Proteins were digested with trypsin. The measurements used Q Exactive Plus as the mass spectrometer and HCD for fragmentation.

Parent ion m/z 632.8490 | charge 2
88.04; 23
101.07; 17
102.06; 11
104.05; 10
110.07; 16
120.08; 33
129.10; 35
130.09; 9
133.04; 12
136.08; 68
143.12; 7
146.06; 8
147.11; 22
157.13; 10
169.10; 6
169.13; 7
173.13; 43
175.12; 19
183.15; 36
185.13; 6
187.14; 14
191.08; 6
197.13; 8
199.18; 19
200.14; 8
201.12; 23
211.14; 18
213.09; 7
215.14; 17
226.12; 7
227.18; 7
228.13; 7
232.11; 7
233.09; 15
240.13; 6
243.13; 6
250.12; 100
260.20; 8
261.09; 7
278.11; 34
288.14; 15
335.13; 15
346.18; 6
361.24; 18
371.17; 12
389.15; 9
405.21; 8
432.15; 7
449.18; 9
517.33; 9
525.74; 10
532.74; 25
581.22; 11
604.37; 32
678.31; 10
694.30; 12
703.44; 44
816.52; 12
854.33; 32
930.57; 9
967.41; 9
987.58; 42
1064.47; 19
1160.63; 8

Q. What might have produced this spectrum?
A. NYGNIVSGVTLK, probability 99%

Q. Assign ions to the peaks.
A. 147.11 [y1] | 260.20 [y2] | 361.24 [y3] | 517.33 [y5] | 604.37 [y6] | 703.44 [y7] | 816.52 [y8] | 930.57 [y9] | 987.58 [y10] | 278.11 [b2] | 335.13 [b3] | 449.18 [b4] | 129.10 [y1-H2O] | 130.09 [y1-NH3] | 261.09 [b2-NH3] | 432.15 [b4-NH3] | 250.12 [a2] | 173.13 [VT-CO internal] | 187.14 [TL-CO internal] | 197.13 [TL-H2O internal] | 200.14 [NI-CO internal] | 201.12 [VT internal] | 215.14 [TL internal] | 228.13 [NI internal] | 136.08 [imm(Y)]